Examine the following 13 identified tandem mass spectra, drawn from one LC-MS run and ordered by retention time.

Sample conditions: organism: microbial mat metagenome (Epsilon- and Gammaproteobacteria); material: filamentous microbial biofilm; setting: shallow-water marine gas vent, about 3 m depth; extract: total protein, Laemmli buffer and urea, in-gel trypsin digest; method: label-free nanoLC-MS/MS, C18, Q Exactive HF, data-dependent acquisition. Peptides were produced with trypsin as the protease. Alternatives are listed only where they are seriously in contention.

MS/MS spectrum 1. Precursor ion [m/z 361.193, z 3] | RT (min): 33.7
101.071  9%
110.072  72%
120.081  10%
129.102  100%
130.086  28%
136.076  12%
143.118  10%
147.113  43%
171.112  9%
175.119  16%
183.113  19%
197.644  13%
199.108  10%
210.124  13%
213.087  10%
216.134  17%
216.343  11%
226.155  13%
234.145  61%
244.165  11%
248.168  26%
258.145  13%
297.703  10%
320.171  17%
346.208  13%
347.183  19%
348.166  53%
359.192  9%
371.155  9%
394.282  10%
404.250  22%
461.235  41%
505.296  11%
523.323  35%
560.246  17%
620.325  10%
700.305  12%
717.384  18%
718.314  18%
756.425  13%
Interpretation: QVHPDTGISK
ID confidence: 99%
Assigned peaks: 101.07: a1, 110.07: imm. H, 129.10: y1-H2O, 130.09: y1-NH3, 143.12: GI-CO internal, 147.11: y1, 171.11: GI internal, 210.12: b2-H2O, 213.09: PD internal, 216.13: y2-H2O, 234.15: y2, 258.15: GIS internal, 347.18: b3-H2O, 348.17: b3-NH3, 359.19: y7 2+, 371.16: PDTG internal, 404.25: y4, 505.30: y5, 560.25: b5-NH3, 620.33: y6, 717.38: y7, 718.31: b7-NH3

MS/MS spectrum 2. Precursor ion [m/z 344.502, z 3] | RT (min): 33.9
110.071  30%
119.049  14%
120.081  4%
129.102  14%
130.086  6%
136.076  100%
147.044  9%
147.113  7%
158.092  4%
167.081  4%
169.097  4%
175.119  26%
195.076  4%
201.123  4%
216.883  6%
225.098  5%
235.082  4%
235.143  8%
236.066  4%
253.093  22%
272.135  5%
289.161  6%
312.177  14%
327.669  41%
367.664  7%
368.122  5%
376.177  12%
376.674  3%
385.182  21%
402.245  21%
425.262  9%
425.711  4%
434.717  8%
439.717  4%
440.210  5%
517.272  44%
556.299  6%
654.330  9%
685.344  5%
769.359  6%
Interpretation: YVDHDLNR
ID confidence: 99%
Assigned peaks: 110.07: imm. H, 136.08: imm. Y, 158.09: y1-NH3, 175.12: y1, 225.10: DH-CO internal, 235.14: a2, 253.09: DH internal, 272.14: y2-NH3, 289.16: y2, 327.67: y5 2+, 368.12: DHD internal, 376.18: y6-H2O 2+, 385.18: y6 2+, 402.25: y3, 425.71: y7-H2O 2+, 434.72: y7 2+, 517.27: y4, 654.33: y5, 769.36: y6

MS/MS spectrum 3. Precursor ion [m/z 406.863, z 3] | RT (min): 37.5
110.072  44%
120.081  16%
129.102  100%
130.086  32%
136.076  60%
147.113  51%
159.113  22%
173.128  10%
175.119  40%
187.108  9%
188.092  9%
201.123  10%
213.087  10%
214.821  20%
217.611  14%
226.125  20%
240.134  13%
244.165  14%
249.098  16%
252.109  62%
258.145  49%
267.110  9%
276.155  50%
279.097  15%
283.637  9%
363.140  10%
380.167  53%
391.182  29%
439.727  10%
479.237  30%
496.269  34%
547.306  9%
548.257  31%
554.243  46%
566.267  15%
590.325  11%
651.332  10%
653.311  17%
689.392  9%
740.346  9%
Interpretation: NHQVSVYDEK
ID confidence: 99%
Assigned peaks: 110.07: imm. H, 129.10: y1-H2O, 130.09: y1-NH3, 136.08: imm. Y, 147.11: y1, 159.11: VS-CO internal, 187.11: VS internal, 252.11: b2, 258.15: y2-H2O, 276.16: y2, 279.10: YD internal, 283.64: b5 2+, 363.14: b3-NH3, 380.17: b3, 391.18: y3, 479.24: b4, 548.26: b5-H2O, 554.24: y4, 566.27: b5, 653.31: y5, 740.35: y6

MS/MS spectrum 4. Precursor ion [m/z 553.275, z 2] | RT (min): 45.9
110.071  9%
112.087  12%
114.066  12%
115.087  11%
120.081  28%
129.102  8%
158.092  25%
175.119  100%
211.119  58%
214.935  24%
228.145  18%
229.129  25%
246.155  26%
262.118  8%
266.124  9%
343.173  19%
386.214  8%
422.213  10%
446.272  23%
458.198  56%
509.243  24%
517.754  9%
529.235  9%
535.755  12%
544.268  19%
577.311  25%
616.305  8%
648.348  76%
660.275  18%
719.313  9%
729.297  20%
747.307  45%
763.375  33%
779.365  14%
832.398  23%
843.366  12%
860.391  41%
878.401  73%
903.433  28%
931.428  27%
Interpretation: ARDDAMSLAR
ID confidence: 99%
Assigned peaks: 112.09: imm. R-NH3, 158.09: y1-NH3, 175.12: y1, 211.12: b2-NH3, 228.15: b2, 229.13: y2-NH3, 246.16: y2, 343.17: b3, 446.27: y4, 458.20: b4, 509.24: y9-NH3 2+, 517.75: y9 2+, 529.24: b5, 544.27: precursor-H2O 2+, 577.31: y5, 648.35: y6, 660.28: b6, 719.31: a7, 729.30: b7-H2O, 747.31: b7, 763.38: y7, 832.40: a8, 843.37: b8-NH3, 860.39: b8, 878.40: y8, 903.43: a9, 931.43: b9

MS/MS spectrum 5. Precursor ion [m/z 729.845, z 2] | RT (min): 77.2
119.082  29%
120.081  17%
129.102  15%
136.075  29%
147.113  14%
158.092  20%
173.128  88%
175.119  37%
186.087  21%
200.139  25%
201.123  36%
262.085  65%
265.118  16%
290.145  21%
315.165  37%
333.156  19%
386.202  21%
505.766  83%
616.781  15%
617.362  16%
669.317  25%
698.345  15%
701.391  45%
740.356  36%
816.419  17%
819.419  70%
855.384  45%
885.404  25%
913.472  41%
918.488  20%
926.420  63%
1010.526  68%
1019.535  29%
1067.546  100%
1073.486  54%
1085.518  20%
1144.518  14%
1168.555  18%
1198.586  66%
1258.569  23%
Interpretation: YEM[Oxidation]TVSDEIISR
ID confidence: 90%
Assigned peaks: 136.08: imm. Y, 158.09: y1-NH3, 175.12: y1, 265.12: a2, 617.36: y5, 819.42: y7, 918.49: y8, 1019.54: y9

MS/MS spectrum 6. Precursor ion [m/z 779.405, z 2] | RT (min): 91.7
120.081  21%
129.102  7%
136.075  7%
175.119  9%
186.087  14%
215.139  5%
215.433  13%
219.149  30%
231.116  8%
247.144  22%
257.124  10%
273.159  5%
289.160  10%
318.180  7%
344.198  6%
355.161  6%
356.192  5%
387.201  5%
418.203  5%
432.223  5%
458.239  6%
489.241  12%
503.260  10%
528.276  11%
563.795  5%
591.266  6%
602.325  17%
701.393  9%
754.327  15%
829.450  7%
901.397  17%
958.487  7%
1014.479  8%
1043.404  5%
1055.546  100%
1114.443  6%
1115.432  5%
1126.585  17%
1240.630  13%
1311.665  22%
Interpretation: FVANAPEQVIAENR
ID confidence: 99%
Assigned peaks: 120.08: imm. F, 175.12: y1, 186.09: AN internal, 219.15: a2, 247.14: b2, 257.12: ANA internal, 289.16: y2, 318.18: b3, 355.16: PEQ internal, 356.19: VANA internal, 418.20: y3, 432.22: b4, 489.24: y4, 503.26: b5, 528.28: y9 2+, 563.80: y10 2+, 602.33: y5, 701.39: y6, 829.45: y7, 958.49: y8, 1055.55: y9, 1126.59: y10, 1240.63: y11, 1311.67: y12

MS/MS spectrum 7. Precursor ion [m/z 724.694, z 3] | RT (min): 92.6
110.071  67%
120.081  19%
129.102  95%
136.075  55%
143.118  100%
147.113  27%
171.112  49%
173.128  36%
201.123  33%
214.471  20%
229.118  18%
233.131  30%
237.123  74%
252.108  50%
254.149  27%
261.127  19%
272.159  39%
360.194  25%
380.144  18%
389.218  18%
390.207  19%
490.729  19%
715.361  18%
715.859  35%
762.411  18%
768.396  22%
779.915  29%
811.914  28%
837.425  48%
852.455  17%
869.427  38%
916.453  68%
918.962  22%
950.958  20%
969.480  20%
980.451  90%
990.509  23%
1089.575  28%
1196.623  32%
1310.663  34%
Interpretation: GLTYDSGGLSLKPGTAM[Oxidation]VNM[Oxidation]K
ID confidence: 90%
Assigned peaks: 129.10: y1-H2O, 136.08: imm. Y, 143.12: a2, 147.11: y1, 171.11: b2, 254.15: b3-H2O, 272.16: b3, 380.14: TYD internal, 490.73: y9 2+, 715.36: b15-H2O 2+, 715.86: b15-NH3 2+, 768.40: y15 2+, 779.92: y16-CH4SO 2+, 811.91: y16 2+, 837.43: y17-CH4SO 2+, 869.43: y17 2+, 916.45: y9-CH4SO, 918.96: y18-CH4SO 2+, 950.96: y18 2+, 980.45: y9

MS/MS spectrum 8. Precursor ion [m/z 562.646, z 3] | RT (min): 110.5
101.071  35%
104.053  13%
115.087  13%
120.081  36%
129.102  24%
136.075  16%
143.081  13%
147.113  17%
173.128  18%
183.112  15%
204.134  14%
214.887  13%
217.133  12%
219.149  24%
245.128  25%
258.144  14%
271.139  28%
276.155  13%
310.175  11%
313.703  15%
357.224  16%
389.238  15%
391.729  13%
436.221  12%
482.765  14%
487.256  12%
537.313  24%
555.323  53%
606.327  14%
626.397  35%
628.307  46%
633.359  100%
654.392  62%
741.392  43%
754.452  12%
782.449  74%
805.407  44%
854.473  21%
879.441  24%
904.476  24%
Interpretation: SLRPTVQVGDPFIEK
ID confidence: 99%
Assigned peaks: 101.07: imm. Q, 120.08: imm. F, 129.10: y1-H2O, 147.11: y1, 173.13: a2, 183.11: b2-H2O, 217.13: PF-CO internal, 245.13: PF internal, 258.14: y2-H2O, 276.16: y2, 357.22: b3, 389.24: y3, 391.73: b7 2+, 487.26: PFIE internal, 537.31: b5-H2O, 555.32: b5, 626.40: a6, 633.36: y5, 654.39: b6, 754.45: a7, 782.45: b7, 805.41: y7, 904.48: y8

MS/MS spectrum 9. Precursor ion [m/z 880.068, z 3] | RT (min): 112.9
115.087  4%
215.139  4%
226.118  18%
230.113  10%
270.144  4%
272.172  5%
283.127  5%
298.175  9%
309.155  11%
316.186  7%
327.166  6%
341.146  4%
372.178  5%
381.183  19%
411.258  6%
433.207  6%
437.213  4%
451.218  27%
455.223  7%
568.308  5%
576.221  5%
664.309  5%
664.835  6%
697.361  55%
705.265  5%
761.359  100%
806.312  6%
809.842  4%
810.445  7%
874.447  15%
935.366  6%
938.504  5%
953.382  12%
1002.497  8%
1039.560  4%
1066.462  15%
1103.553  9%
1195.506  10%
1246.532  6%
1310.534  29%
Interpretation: SGHFM[Oxidation]ETFIEDPQTQLPGTSM[Oxidation]PR
ID confidence: 99%
Assigned peaks: 226.12: PQ internal, 230.11: QT internal, 272.17: y2, 309.16: PQT-H2O internal, 327.17: PQT internal, 341.15: DPQ internal, 372.18: y7-H2O 2+, 381.18: y7 2+, 455.22: PQTQ internal, 568.31: PQTQL internal, 576.22: b5, 664.31: y6, 664.84: y12 2+, 697.36: y7-CH4SO, 705.27: b6, 761.36: y7, 806.31: b7, 809.84: b14-H2O 2+, 810.45: y8-CH4SO, 874.45: y8, 935.37: b8-H2O, 938.50: y9-CH4SO, 953.38: b8, 1002.50: y9, 1066.46: b9, 1103.55: y10, 1195.51: b10, 1246.53: b11-CH4SO, 1310.53: b11

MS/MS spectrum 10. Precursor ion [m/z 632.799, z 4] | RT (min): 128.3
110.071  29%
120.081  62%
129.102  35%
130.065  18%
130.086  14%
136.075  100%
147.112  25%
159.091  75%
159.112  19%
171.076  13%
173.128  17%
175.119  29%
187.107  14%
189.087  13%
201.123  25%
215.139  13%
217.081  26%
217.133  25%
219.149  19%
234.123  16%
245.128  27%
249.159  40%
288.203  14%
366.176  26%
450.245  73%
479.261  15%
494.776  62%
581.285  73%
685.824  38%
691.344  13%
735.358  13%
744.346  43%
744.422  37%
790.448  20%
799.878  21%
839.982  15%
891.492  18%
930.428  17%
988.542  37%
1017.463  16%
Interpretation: EVHIVSAHNPNDGVEWYMGAFR
ID confidence: 90%
Assigned peaks: 110.07: imm. H, 120.08: imm. F, 136.08: imm. Y, 159.09: imm. W, 159.11: VS-CO internal, 175.12: y1, 187.11: VS internal, 201.12: a2, 366.18: b3, 450.25: y4, 479.26: b4, 581.29: y5, 685.82: b13 2+, 735.36: b14 2+, 744.35: y6, 799.88: b15 2+, 930.43: y7

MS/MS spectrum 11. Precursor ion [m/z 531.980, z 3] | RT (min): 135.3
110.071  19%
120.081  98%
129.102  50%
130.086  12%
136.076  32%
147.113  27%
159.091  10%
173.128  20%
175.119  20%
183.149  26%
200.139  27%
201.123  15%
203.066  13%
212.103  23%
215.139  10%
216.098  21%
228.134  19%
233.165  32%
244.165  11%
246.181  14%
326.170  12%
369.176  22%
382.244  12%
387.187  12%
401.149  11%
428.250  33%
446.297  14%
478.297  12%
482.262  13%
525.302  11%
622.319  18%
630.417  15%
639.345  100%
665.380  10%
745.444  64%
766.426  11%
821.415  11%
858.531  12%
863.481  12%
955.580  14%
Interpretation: KIADPNPLDALSIVK
ID confidence: 99%
Assigned peaks: 129.10: y1-H2O, 130.09: y1-NH3, 147.11: y1, 215.14: y4-NH3 2+, 246.18: y2, 326.17: PLD internal, 387.19: DALS internal, 428.25: b4, 446.30: y4, 478.30: y9 2+, 525.30: b5, 622.32: b6-NH3, 630.42: y6, 639.35: b6, 745.44: y7, 858.53: y8, 955.58: y9

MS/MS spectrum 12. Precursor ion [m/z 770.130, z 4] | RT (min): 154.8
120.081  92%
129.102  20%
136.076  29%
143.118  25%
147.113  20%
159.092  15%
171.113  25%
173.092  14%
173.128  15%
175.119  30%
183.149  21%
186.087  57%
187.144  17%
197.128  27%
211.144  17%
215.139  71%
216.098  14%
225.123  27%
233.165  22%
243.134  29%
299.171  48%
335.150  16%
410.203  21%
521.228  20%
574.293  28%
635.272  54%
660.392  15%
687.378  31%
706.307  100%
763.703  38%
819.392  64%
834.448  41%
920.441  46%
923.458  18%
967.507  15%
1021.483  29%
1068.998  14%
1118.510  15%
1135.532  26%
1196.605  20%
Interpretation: ELGQPIIMHDFLTAGFTANTTLANWC[Carbamidomethyl]R
ID confidence: 90%
Assigned peaks: 120.08: imm. F, 143.12: LG-CO internal, 159.09: imm. W, 171.11: LG internal, 173.09: TA internal, 175.12: y1, 183.15: PI-CO internal, 186.09: GQ internal, 211.14: PI internal, 215.14: a2, 216.10: NT internal, 225.12: b2-H2O, 243.13: b2, 299.17: LGQ internal, 335.15: y2, 410.20: y6 2+, 521.23: y3, 635.27: y4, 706.31: y5, 819.39: y6, 920.44: y7, 1021.48: y8, 1118.51: y9-NH3, 1135.53: y9

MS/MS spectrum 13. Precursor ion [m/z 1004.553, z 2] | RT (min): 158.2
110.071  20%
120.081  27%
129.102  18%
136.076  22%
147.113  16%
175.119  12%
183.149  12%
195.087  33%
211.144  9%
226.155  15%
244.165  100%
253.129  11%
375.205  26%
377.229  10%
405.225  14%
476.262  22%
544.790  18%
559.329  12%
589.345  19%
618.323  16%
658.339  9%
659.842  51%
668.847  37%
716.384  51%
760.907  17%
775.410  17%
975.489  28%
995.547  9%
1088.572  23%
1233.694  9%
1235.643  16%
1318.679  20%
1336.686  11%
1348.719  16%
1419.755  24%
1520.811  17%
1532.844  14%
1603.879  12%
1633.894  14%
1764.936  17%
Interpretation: HGPIALADAELFTIALMPK
ID confidence: 99%
Assigned peaks: 110.07: imm. H, 120.08: imm. F, 129.10: y1-H2O, 147.11: y1, 183.15: PI-CO internal, 195.09: b2, 211.14: PI internal, 226.16: y2-H2O, 244.17: y2, 375.21: y3, 377.23: a4, 405.23: b4, 476.26: b5, 544.79: b11 2+, 559.33: y5, 589.35: b6, 618.32: b12 2+, 659.84: b13-H2O 2+, 668.85: b13 2+, 716.38: b14-H2O 2+, 760.91: b15 2+, 775.41: b8, 975.49: b10, 995.55: precursor-H2O 2+, 1088.57: b11, 1233.69: y11, 1235.64: b12, 1318.68: b13-H2O, 1336.69: b13, 1348.72: y12, 1419.76: y13, 1520.81: b15, 1532.84: y14, 1603.88: y15, 1633.89: b16, 1764.94: b17